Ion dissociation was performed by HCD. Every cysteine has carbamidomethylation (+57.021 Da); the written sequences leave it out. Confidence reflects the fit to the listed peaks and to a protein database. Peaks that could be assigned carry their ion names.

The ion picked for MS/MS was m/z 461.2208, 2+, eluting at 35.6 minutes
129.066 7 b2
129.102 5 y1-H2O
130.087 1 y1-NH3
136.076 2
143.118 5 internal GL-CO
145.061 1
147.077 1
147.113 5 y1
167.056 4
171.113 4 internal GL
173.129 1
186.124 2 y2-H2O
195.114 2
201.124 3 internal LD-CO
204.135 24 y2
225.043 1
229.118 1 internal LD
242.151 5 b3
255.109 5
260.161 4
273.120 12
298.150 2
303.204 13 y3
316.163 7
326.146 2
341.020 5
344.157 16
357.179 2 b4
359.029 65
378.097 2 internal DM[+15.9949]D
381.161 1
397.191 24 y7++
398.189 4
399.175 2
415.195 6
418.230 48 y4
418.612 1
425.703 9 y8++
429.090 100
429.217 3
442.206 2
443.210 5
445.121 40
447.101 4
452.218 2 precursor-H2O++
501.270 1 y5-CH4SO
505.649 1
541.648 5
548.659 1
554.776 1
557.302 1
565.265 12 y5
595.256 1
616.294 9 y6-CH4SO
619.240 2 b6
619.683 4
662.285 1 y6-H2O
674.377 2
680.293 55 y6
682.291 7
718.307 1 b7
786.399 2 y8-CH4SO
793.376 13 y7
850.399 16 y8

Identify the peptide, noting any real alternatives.
- AGLDM[+15.9949]DVGK: very high, 99%

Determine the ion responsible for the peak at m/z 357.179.
Identity of m/z 357.179: b4 - the first 4 residues (AGLD), charge 1+.